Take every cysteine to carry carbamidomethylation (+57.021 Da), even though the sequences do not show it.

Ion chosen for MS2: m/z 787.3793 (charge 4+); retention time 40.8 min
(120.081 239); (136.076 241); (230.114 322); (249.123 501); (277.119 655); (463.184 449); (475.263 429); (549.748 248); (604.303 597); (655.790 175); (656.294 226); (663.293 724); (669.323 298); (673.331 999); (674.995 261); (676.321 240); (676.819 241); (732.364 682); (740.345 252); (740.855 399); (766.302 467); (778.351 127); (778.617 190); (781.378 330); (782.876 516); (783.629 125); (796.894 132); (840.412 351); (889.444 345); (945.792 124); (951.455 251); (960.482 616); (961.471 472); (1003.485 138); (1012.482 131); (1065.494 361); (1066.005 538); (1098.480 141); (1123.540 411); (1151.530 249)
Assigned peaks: immonium F (120.081), immonium Y (136.076), int. TQ (230.114), a2 (249.123), b2 (277.119), b4 (463.184), y4 (475.263), b10^2+ (549.748), y5 (604.303), b13^2+ (676.321), b13^2+ iso1 (676.819), y6 (732.364), b14^2+ (740.345), p-17^4+ (782.876), b15^2+ (796.894), y8 (960.482), b18^2+ (961.471), b19-17^2+ (1003.485), b10 (1098.480), y9 (1123.540)
Best hit: FEGEPATHTQPGVQLQSNTYDLQESNVR isolated at M+1
ID confidence: good
Chemical formula: C134H205N39O49
Calculated monoisotopic mass: 3144.4748 Da
Explained intensity: 53%
Bond coverage: 12 of 27
Species: Homo sapiens
Observed mass: 3145.488 Da (M+1 peak)
Order not shown by the fragments: F1-E2, G3-E4, P5-Q10, P11-V13, Q16-N18, D21-L22, S25-R28

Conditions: Taxon: Homo sapiens. Digestion of the proteins employed trypsin. Fragmented by HCD.